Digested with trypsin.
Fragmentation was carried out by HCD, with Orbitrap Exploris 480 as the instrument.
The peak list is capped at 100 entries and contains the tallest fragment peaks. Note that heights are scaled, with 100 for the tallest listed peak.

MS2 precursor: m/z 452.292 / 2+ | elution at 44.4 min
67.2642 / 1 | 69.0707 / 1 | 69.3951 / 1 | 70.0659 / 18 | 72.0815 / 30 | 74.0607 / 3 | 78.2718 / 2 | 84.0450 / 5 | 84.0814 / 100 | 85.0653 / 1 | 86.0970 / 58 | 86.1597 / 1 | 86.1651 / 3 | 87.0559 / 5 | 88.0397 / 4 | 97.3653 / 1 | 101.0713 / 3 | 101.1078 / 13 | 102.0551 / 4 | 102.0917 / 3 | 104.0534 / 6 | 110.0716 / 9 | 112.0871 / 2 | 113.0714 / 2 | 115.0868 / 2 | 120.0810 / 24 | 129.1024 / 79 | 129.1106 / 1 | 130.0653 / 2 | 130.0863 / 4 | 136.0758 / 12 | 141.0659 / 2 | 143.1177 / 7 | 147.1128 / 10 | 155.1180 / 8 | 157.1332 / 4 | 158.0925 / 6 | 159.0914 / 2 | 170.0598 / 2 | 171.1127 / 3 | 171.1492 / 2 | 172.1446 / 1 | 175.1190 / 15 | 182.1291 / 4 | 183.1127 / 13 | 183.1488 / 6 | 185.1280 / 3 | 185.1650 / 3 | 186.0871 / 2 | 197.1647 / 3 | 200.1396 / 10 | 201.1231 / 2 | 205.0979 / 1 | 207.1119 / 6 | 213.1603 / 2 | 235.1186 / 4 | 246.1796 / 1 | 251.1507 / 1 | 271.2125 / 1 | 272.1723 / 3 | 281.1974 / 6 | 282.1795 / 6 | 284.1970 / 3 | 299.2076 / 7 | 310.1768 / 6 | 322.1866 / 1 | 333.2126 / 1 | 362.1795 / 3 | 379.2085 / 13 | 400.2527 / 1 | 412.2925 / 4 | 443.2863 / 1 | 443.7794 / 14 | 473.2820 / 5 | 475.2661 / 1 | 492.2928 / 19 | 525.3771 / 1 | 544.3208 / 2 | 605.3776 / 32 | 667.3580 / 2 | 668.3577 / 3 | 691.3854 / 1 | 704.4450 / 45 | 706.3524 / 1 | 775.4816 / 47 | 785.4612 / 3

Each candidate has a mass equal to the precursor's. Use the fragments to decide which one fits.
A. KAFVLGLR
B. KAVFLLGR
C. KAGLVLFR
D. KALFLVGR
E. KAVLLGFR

E, that is, KAVLLGFR. Ion matches (b and y): 4 for A, 6 for B, 5 for C, 4 for D and 11 for E.

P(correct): 0.99
Peak identities:
m/z 84.0814: Imm-K-NH3
m/z 86.0970: Imm-L/I
m/z 775.4816: y7
m/z 704.4450: y6
m/z 605.3776: y5
m/z 72.0815: Imm-V
m/z 120.0810: Imm-F
m/z 492.2928: y4
m/z 175.1190: y1
m/z 443.7794: precursor-NH3++
m/z 379.2085: y3
m/z 101.1078: a1
m/z 183.1127: b2-NH3
m/z 200.1396: b2
m/z 143.1177: int. AV-CO
m/z 299.2076: b3
m/z 158.0925: y1-NH3
m/z 281.1974: b3-H2O
m/z 282.1795: b3-NH3
m/z 182.1291: b2-H2O
m/z 412.2925: b4
m/z 185.1650: int. VL-CO
m/z 171.1127: int. AV
m/z 284.1970: int. AVL
m/z 362.1795: y3-NH3
m/z 112.0871: Imm-R-NH3
m/z 213.1603: int. VL
m/z 205.0979: int. GF
m/z 322.1866: y2
m/z 443.2863: precursor-H2O++
m/z 475.2661: y4-NH3
m/z 271.2125: a3
m/z 172.1446: a2
m/z 525.3771: b5